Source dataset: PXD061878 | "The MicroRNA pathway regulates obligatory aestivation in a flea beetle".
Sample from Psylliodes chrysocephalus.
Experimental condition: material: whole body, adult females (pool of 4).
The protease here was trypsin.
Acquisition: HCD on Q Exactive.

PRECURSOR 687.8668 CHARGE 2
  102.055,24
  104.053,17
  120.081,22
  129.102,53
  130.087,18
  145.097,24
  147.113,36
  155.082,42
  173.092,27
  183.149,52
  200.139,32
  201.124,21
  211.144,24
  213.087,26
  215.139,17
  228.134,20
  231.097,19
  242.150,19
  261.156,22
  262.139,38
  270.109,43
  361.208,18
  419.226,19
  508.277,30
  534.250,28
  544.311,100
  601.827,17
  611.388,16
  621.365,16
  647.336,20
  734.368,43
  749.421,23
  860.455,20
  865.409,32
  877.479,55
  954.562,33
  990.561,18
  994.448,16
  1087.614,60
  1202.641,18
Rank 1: ATDPIQQLFVDK
Est. probability: 99%
Also possible: none close
Modified residues: none
Calculated monoisotopic mass: 1373.7191 Da
Mass error: -0.0 ppm
Matched intensity: 68%
Bonds covered: 10 of 11
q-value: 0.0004
Protein's organism: Psylliodes chrysocephalus
Observed mass: 1373.719 Da
Order not shown by the fragments: A1-T2
Fragment annotation:
  102.055,24 (unknown)
  104.053,17 (unknown)
  120.081,22 (immonium F)
  129.102,53 (y(1)-H2O)
  130.087,18 (y(1)-NH3)
  145.097,24 (a(2))
  147.113,36 (y(1))
  155.082,42 (b(2)-H2O)
  173.092,27 (b(2))
  183.149,52 (PI-CO internal)
  200.139,32 (unknown)
  201.124,21 (unknown)
  211.144,24 (PI internal)
  213.087,26 (DP internal)
  215.139,17 (unknown)
  228.134,20 (unknown)
  231.097,19 (unknown)
  242.150,19 (IQ internal)
  261.156,22 (unknown)
  262.139,38 (y(2))
  270.109,43 (b(3)-H2O)
  361.208,18 (y(3))
  419.226,19 (unknown)
  508.277,30 (y(4))
  534.250,28 (unknown)
  544.311,100 (y(9) 2+)
  601.827,17 (y(10) 2+)
  611.388,16 (unknown)
  621.365,16 (y(5))
  647.336,20 (unknown)
  734.368,43 (unknown)
  749.421,23 (y(6))
  860.455,20 (y(7)-NH3)
  865.409,32 (unknown)
  877.479,55 (y(7))
  954.562,33 (unknown)
  990.561,18 (y(8))
  994.448,16 (unknown)
  1087.614,60 (y(9))
  1202.641,18 (y(10))
Likely also present: KLQIQITELEMSLDSANK, charge 3, m/z 687.70; its peaks: y(2) 261.156, y(4) 419.226, y(5) 534.250, b(5) 611.388, y(6) 647.336, y(7) 734.368, y(8) 865.409, b(8) 954.562, y(9) 994.448